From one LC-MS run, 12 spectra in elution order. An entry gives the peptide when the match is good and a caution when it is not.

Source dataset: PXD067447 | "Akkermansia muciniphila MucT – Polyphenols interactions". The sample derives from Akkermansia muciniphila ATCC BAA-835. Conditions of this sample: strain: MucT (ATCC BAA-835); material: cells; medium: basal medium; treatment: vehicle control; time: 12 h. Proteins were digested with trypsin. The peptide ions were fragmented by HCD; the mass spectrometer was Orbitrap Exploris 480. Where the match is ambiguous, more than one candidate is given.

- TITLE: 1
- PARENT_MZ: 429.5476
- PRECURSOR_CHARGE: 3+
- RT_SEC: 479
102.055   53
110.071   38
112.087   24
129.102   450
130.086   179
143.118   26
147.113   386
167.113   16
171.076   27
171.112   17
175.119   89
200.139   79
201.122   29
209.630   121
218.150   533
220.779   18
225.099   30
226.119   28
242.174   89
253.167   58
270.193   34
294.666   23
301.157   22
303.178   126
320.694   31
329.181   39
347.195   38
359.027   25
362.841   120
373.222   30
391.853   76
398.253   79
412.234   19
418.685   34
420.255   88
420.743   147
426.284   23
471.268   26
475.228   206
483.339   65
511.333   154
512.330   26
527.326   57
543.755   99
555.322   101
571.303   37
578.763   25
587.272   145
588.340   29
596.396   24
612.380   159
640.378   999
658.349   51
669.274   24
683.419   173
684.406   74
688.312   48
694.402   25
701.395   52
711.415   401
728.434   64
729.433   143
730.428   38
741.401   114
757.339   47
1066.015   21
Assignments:
175.119,y1 +R
209.630,y3^2+ +SR
418.685,y6^2+ +EC(+71.04)D
475.228,y7^2+ +L
543.755,y8^2+ +H
362.841,y8^3+
587.272,y9^2+ +S
391.853,y9^3+
201.122,b2 +IS
578.763,y9-NH3^2+
102.055,immonium E
110.071,immonium H
112.087,immonium R-NH3
Suggested sequence: ISHLEC(+71.04)DSRR (low, 40%)
Observed mass: 1285.621 Da

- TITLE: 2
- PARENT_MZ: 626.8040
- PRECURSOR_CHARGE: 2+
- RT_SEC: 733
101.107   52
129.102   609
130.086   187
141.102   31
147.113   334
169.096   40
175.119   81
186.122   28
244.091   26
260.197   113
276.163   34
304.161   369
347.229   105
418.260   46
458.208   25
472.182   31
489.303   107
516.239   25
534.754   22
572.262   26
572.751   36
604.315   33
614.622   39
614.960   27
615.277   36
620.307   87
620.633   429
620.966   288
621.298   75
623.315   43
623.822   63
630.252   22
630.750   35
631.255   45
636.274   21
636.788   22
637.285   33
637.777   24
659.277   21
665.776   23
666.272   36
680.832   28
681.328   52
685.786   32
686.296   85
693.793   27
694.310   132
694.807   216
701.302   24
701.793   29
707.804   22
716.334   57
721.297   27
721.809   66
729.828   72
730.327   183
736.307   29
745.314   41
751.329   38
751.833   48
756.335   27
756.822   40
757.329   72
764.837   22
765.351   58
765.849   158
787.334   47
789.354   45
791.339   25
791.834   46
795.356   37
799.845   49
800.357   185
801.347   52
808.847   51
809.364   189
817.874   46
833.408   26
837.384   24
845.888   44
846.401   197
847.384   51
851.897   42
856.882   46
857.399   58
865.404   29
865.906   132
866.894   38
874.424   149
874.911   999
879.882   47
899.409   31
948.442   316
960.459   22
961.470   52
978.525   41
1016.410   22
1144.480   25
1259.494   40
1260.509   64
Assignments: nothing assigned
Suggested sequence: unidentified
Observed mass: 1251.593 Da

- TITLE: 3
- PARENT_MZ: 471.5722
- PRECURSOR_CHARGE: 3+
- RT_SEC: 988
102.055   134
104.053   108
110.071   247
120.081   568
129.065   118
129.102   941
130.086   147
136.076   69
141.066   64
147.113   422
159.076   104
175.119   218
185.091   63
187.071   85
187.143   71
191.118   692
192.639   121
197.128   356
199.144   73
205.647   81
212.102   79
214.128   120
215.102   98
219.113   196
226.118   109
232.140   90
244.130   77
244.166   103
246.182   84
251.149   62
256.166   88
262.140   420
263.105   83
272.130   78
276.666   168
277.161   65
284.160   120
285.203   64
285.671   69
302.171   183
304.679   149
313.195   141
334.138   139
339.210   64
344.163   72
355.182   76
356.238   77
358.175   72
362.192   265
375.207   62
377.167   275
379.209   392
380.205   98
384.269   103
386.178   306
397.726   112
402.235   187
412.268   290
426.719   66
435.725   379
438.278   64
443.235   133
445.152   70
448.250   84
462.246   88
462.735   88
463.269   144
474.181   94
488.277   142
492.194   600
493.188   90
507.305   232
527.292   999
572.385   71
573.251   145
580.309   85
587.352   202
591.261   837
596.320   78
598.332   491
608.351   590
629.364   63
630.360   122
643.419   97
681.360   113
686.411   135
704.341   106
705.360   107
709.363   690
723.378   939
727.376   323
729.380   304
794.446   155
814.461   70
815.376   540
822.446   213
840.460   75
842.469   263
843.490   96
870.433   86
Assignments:
147.113,y1 +K
262.140,y2 +D
377.167,y3 +D
492.194,y4 +D
591.261,y5 +V
704.341,y6 +I
815.376,y7 +E(-18.01)
214.128,b2 +GR
313.195,b3 +V
412.268,b4 +V
527.292,b5 +D
598.332,b6 +A
709.363,b7 +E(-18.01)
355.182,b7^2+
822.446,b8 +I
129.102,y1-H2O
130.086,y1-NH3
244.130,y2-H2O
474.181,y4-H2O
573.251,y5-H2O
344.163,y6-NH3^2+
285.203,a3
384.269,a4
794.446,a8
Suggested sequence: GRVVDAE(-18.01)IVDDDK (high, 90%)
Precursor mass error: +0.3 ppm
Share of listed intensity explained: 40%
Observed mass: 1411.695 Da

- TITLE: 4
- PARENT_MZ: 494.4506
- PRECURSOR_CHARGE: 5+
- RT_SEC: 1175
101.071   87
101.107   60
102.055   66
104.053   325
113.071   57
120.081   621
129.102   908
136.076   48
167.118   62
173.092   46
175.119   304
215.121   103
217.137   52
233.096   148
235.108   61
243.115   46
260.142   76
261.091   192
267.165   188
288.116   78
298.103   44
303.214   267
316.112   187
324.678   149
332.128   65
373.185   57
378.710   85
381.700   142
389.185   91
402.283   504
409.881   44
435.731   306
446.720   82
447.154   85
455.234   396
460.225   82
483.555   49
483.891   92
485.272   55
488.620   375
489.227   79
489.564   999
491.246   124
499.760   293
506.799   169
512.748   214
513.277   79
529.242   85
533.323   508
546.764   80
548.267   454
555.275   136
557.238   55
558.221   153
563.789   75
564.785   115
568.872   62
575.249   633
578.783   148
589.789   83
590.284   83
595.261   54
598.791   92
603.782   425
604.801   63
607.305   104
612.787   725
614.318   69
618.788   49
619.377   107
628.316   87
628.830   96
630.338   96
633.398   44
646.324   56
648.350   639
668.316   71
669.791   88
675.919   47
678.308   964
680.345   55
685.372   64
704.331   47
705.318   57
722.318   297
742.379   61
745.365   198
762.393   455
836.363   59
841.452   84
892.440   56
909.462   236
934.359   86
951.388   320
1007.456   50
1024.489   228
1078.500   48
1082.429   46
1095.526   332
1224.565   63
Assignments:
175.119,y1 +R
513.277,y5
378.710,y7^2+ +SR
435.731,y8^2+ +N
499.760,y9^2+ +Q
563.789,y10^2+ +Q
607.305,y11^2+ +S
316.112,b2 +(+26.02)-CW
529.242,b8^2+
578.783,b9^2+ +V
628.316,b10^2+ +V
491.246,y9-NH3^2+
555.275,y10-NH3^2+
598.791,y11-NH3^2+
298.103,b2-H2O
288.116,a2
101.071,immonium Q
101.107,immonium K
102.055,immonium E
Suggested sequence: (+26.02)-CWVNKRDEVVSQQNSRPSGPR (very low, 35%)
Observed mass: 2467.217 Da

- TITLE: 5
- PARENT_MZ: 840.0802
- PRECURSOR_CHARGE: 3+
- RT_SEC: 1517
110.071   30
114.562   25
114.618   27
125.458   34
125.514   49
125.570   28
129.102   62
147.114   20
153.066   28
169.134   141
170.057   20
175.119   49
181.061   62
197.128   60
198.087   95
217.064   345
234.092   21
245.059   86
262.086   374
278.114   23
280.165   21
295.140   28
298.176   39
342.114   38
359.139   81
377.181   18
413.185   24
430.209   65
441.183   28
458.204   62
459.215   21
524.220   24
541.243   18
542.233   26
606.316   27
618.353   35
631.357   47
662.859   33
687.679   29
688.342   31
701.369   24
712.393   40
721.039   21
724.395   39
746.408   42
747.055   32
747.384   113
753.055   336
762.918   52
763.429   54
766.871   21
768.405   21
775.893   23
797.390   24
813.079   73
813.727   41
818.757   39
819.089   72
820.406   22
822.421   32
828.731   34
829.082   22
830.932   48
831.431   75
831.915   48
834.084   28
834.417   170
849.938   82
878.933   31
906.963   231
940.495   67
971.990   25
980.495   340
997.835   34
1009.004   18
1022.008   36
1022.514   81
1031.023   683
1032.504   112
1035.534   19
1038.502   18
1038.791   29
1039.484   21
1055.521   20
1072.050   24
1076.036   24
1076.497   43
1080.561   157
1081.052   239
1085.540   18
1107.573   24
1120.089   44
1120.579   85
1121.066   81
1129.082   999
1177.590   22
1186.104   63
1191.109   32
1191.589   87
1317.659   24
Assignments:
175.119,y1 +R
618.353,y6
746.408,y7 +Q
940.495,y9 +GH
1055.521,y10 +D
606.316,y11^2+ +R
662.859,y12^2+ +L
712.393,y13^2+ +V
762.918,y14^2+ +T
849.938,y15^2+ +C(+71.04)
906.963,y16^2+ +N
980.495,y17^2+ +F
1031.023,y18^2+ +T
1080.561,y19^2+ +V
1129.082,y20^2+ +P
753.055,y20^3+
1186.104,y21^2+ +N
262.086,b2 +M(+15.99)N
359.139,b3 +P
458.204,b4 +V
1038.502,y10-NH3
971.990,y17-NH3^2+
1022.008,y18-H2O^2+
1022.514,y18-NH3^2+
1072.050,y19-NH3^2+
1120.089,y20-H2O^2+
1120.579,y20-NH3^2+
1177.590,y21-NH3^2+
198.087,b2-CH4SO
245.059,b2-NH3
295.140,b3-CH4SO
342.114,b3-NH3
441.183,b4-NH3
541.243,b5-H2O
542.233,b5-NH3
234.092,a2
430.209,a4
834.084,p-H2O^3+
834.417,p-NH3^3+
169.134,PV-CO internal
197.128,PV internal
280.165,PVT-H2O internal
298.176,PVT internal
110.071,immonium H
Suggested sequence: M(+15.99)NPVTFNC(+71.04)TVLRDGHQSLAATR (high, 90%)
Precursor mass error: -1.1 ppm
Share of listed intensity explained: 66%
Observed mass: 2517.219 Da

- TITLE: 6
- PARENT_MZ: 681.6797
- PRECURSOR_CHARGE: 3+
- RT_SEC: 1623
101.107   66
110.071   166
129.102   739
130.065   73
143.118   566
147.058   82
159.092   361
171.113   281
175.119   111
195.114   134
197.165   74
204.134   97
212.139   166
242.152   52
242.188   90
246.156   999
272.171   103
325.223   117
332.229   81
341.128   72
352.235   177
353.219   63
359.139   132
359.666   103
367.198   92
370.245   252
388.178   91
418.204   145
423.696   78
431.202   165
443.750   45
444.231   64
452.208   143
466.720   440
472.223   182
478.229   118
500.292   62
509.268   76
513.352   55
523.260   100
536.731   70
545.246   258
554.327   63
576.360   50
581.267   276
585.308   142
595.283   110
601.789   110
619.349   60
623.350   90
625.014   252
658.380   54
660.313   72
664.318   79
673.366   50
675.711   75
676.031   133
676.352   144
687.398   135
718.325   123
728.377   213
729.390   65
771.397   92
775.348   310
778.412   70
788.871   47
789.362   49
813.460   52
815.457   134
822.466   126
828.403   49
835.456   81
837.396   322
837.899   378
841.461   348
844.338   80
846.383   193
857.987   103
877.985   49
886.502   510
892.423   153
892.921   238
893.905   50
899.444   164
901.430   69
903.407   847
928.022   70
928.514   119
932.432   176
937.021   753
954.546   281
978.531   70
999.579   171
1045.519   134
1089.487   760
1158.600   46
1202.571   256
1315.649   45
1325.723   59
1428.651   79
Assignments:
175.119,y1 +R
246.156,y2 +A
418.204,y4 +GD
581.267,y5 +Y
718.325,y6 +H
359.666,y6^2+
775.348,y7 +G
388.178,y7^2+
846.383,y8 +A
423.696,y8^2+
903.407,y9 +G
452.208,y9^2+
1089.487,y10 +W
545.246,y10^2+
1202.571,y11 +I
601.789,y11^2+
1315.649,y12 +I
788.871,y14^2+ +SC(+71.04)
837.396,y15^2+ +P
901.430,y16^2+ +Q
242.188,b2 +KI
370.245,b3 +Q
554.327,b5 +PS
728.377,b6 +C(+71.04)
841.461,b7 +I
954.546,b8 +I
899.444,b16^2+
536.731,y10-NH3^2+
892.423,y16-H2O^2+
892.921,y16-NH3^2+
352.235,b3-H2O
353.219,b3-NH3
101.107,a1
813.460,a7
242.152,IQ internal
341.128,PSC(+71.04)-H2O internal
359.139,PSC(+71.04) internal
472.223,PSC(+71.04)I internal
585.308,PSC(+71.04)II internal
110.071,immonium H
159.092,immonium W
837.899,y15^2+ isotope
Suggested sequence: KIQPSC(+71.04)IIWGAGHYGDAR (high, 90%)
Precursor mass error: +0.8 ppm
Share of listed intensity explained: 52%
Observed mass: 2042.017 Da

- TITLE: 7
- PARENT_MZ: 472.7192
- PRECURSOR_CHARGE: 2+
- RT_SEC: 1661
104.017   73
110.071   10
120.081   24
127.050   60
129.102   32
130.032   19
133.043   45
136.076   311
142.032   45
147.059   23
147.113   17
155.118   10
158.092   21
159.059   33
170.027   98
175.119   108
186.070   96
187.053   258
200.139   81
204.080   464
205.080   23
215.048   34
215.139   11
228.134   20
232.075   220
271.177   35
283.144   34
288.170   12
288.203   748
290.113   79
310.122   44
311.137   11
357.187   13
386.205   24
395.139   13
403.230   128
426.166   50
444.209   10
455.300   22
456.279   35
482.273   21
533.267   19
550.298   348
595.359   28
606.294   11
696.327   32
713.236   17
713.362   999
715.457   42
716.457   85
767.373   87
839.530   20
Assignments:
175.119,y1 +R
288.203,y2 +L
403.230,y3 +D
550.298,y4 +F
713.362,y5 +Y
357.187,y5^2+
444.209,y6^2+ +C(+71.04)
232.075,b2 +GC(+71.04)
395.139,b3 +Y
158.092,y1-NH3
271.177,y2-NH3
386.205,y3-NH3
533.267,y4-NH3
204.080,a2
283.144,YF-CO internal
311.137,YF internal
426.166,YFD internal
120.081,immonium F
136.076,immonium Y
Suggested sequence: GC(+71.04)YFDLR (high, 90%)
Precursor mass error: +1.8 ppm
Share of listed intensity explained: 70%
Observed mass: 943.424 Da

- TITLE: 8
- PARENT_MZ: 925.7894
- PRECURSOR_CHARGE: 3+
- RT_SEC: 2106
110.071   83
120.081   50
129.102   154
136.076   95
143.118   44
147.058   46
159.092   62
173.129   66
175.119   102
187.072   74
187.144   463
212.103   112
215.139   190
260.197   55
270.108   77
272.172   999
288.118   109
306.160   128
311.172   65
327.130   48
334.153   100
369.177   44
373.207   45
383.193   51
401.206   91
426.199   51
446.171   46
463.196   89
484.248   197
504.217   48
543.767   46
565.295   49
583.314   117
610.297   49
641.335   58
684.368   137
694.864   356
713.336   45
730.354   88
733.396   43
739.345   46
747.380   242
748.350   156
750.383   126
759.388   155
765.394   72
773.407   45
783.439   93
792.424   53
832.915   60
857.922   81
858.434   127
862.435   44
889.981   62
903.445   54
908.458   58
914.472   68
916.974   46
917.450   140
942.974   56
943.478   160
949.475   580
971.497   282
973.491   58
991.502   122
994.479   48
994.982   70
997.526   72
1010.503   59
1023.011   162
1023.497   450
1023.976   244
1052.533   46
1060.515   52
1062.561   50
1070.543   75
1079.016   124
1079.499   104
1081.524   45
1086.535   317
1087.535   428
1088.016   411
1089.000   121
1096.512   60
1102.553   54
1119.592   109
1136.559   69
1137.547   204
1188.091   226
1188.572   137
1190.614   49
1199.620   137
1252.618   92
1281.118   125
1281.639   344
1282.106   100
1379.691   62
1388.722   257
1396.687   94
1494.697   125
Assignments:
175.119,y1 +R
272.172,y2 +P
484.248,y4 +PD
583.314,y5 +V
684.368,y6 +T
783.439,y7 +V
914.472,y8 +M
971.497,y9 +G
1281.639,y12 +PNV
641.335,y12^2+
1396.687,y13 +D
1096.512,y19^2+
747.380,b7
991.502,b9 +PF
1379.691,b12 +C(+71.04)TI
1494.697,b13 +D
1252.618,b23^2+
1087.535,y19-H2O^2+
311.172,b3-NH3
730.354,b7-NH3
973.491,b9-H2O
739.345,b13-NH3^2+
1088.016,b20-H2O^2+
1137.547,b21-H2O^2+
327.130,DPN internal
426.199,DPNV internal
120.081,immonium F
136.076,immonium Y
Suggested sequence: KAQAANYPFC(+71.04)TIDPNVGMVTVPDPR (moderate, 70%)
Observed mass: 2774.346 Da

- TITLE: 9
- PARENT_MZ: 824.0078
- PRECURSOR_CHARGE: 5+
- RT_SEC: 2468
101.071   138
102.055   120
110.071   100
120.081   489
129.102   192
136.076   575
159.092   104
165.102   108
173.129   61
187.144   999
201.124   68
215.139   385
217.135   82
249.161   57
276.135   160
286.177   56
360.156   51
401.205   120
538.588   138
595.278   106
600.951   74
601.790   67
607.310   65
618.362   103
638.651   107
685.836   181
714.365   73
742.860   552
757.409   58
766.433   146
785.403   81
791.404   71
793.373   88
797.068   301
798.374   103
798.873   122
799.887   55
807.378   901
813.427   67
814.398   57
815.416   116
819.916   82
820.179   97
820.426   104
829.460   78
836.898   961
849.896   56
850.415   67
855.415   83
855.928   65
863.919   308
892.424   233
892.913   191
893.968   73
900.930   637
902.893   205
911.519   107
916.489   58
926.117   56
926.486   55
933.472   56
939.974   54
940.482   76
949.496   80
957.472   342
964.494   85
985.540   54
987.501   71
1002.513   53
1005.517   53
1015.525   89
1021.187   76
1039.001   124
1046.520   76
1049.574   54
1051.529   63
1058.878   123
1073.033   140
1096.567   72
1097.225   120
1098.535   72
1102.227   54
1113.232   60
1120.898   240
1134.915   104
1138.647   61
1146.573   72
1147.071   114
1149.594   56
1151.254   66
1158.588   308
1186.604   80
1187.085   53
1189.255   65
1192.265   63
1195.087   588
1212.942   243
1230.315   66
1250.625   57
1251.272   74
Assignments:
618.362,y5
911.519,y8 +PPV
829.460,y13^2+
893.968,y14^2+ +E
1015.525,y16^2+ +NE
1073.033,y17^2+ +D
1146.573,y18^2+ +F
1195.087,y19^2+ +P
797.068,y19^3+
714.365,b5
815.416,b6 +T
601.790,b9^2+ +WNS
685.836,b11^2+ +PA
742.860,b12^2+ +N
807.378,b13^2+ +E
538.588,b13^3+
863.919,b14^2+ +I
129.102,y1-H2O
949.496,y15-H2O^2+
798.873,b13-NH3^2+
855.415,b14-NH3^2+
360.156,PFD internal
101.071,immonium Q
102.055,immonium E
110.071,immonium H
120.081,immonium F
136.076,immonium Y
159.092,immonium W
1147.071,y18^2+ isotope
Suggested sequence: RYEKHTWNSPANEIPFDNEEFWWARPPVPFQVK selected as M+1 (high, 90%)
Share of listed intensity explained: 39%
Observed mass: 4115.003 Da (M+1 peak)

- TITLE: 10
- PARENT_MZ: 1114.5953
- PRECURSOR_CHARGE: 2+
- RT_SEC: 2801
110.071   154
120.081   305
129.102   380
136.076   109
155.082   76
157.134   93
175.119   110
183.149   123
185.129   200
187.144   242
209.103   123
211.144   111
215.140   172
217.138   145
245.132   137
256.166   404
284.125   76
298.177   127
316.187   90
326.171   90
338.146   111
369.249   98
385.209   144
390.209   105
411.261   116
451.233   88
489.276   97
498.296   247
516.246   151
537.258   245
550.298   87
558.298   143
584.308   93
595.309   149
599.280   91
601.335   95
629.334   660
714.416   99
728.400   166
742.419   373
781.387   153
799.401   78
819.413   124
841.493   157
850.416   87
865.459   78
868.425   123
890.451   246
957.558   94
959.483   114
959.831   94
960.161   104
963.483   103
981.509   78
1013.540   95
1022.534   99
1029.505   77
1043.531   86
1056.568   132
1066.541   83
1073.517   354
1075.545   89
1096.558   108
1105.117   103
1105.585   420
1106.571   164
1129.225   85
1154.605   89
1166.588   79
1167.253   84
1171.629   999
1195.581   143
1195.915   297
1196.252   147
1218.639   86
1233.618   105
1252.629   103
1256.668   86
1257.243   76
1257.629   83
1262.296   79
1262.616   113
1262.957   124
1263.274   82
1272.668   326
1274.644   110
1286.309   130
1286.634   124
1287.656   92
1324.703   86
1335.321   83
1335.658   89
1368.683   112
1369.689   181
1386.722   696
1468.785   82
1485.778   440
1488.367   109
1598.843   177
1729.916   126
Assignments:
489.276,y4
819.413,y7 +NCI
890.451,y8 +A
1171.629,y11 +PAI
1272.668,y12 +T
1386.722,y13 +N
1485.778,y14 +V
1598.843,y15 +L
1729.916,y16 +M
865.459,y16^2+
185.129,b2 +AL
256.166,b3 +A
369.249,b4 +I
498.296,b5 +E
629.334,b6 +M
742.419,b7 +L
841.493,b8 +V
1056.568,b10 +NT
129.102,y1-H2O
1154.605,y11-NH3
1368.683,y13-H2O
1369.689,y13-NH3
1468.785,y14-NH3
1013.540,y19-NH3^2+
157.134,a2
601.335,a6
1105.585,p-NH3^2+
217.138,ML-CO internal
245.132,ML internal
Suggested sequence: ALAIEMLVNTPAIANCIREGK selected as M+1 (high, 90%)
Share of listed intensity explained: 47%
Observed mass: 2227.176 Da (M+1 peak)

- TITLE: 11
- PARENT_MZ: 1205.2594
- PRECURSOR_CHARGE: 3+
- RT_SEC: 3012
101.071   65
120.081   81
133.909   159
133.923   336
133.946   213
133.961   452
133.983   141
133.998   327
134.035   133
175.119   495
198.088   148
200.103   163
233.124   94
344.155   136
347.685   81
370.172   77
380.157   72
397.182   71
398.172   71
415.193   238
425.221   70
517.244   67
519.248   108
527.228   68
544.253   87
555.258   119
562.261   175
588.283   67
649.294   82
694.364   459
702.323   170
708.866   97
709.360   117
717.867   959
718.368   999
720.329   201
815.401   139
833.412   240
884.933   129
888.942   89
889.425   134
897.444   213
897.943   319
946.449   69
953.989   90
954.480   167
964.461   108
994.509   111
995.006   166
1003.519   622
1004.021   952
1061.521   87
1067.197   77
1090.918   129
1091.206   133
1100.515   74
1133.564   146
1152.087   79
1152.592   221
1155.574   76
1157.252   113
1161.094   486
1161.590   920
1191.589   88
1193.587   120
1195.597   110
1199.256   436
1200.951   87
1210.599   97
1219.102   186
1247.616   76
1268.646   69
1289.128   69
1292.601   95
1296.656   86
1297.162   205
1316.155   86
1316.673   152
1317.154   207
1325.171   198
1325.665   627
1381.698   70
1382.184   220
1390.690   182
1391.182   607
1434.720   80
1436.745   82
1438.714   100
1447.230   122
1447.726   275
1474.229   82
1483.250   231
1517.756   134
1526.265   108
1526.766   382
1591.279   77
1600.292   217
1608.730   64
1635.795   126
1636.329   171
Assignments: nothing assigned
Suggested sequence: unknown
Observed mass: 3612.756 Da

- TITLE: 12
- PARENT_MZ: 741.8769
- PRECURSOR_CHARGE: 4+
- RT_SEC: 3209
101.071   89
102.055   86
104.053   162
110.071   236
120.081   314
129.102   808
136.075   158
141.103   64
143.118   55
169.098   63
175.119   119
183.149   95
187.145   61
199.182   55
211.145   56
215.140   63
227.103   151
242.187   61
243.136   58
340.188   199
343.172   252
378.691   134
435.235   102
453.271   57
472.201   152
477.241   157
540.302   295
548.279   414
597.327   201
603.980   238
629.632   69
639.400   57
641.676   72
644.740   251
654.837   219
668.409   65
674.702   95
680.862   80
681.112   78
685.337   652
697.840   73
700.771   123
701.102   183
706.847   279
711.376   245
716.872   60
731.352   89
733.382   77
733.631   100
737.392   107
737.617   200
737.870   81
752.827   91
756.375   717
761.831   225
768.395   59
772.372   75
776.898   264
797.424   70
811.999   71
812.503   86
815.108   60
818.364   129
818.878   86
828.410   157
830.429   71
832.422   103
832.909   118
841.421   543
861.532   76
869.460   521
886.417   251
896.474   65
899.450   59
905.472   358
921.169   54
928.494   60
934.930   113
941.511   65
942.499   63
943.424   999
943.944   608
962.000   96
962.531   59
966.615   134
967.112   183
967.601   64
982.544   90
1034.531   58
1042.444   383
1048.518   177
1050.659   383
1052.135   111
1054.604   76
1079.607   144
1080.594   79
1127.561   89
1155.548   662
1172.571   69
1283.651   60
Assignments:
175.119,y1 +R
477.241,y4 +QSS
548.279,y5 +A
685.337,y6 +H
343.172,y6^2+
756.375,y7 +A
378.691,y7^2+
869.460,y8 +L
435.235,y8^2+
982.544,y9 +L
1079.607,y10 +P
540.302,y10^2+
597.327,y11^2+ +N
654.837,y12^2+ +D
711.376,y13^2+ +L
776.898,y14^2+ +M
841.421,y15^2+ +E
905.472,y16^2+ +K
603.980,y16^3+
962.000,y17^2+ +L
641.676,y17^3+
674.702,y18^3+ +V
680.862,y24^4+
472.201,b8^2+
1155.548,b10 +VL
1283.651,b11 +K
706.847,b12^2+ +E
772.372,b13^2+ +M
886.417,b15^2+ +LD
1048.518,b18^2+ +NPL
768.395,y14-NH3^2+
832.422,y15-H2O^2+
832.909,y15-NH3^2+
697.840,b12-H2O^2+
934.930,b16-NH3^2+
737.617,p-NH3^4+
183.149,PL-CO internal
211.145,PL internal
242.187,LK internal
101.071,immonium Q
102.055,immonium E
104.053,immonium M
110.071,immonium H
681.112,y24^4+ isotope
737.870,p-NH3^4+ isotope
Suggested sequence: (+26.02)-CDENRLADVLKEMLDNPLLAHAQSSR (moderate, 75%)
Observed mass: 2963.478 Da